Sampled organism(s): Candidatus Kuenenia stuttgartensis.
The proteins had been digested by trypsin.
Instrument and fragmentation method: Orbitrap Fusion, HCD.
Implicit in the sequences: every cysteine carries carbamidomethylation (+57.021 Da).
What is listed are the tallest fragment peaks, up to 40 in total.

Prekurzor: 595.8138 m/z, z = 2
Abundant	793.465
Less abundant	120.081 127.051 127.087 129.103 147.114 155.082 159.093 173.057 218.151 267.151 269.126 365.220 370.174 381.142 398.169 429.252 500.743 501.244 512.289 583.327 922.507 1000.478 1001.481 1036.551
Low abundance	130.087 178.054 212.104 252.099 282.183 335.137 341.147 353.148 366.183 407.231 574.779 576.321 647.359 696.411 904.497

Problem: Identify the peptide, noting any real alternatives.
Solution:
  GPNEPIAFFAK | almost certain

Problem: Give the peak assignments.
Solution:
- 147.114: y1 +K
- 218.151: y2 +A
- 365.220: y3 +F
- 512.289: y4 +F
- 583.327: y5 +A
- 696.411: y6 +I
- 793.465: y7 +P
- 922.507: y8 +E
- 1036.551: y9 +N
- 155.082: b2 +GP
- 269.126: b3 +N
- 398.169: b4 +E
- 129.103: y1-H2O
- 130.087: y1-NH3
- 904.497: y8-H2O
- 252.099: b3-NH3
- 381.142: b4-NH3
- 127.087: a2
- 370.174: a4
- 212.104: internal-PN
- 282.183: internal-PIA
- 341.147: internal-PNE
- 366.183: internal-AFF
- 429.252: internal-PIAF
- 576.321: internal-PIAFF
- 647.359: internal-PIAFFA
- 120.081: immonium F

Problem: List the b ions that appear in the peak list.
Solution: b2, b3 and b4.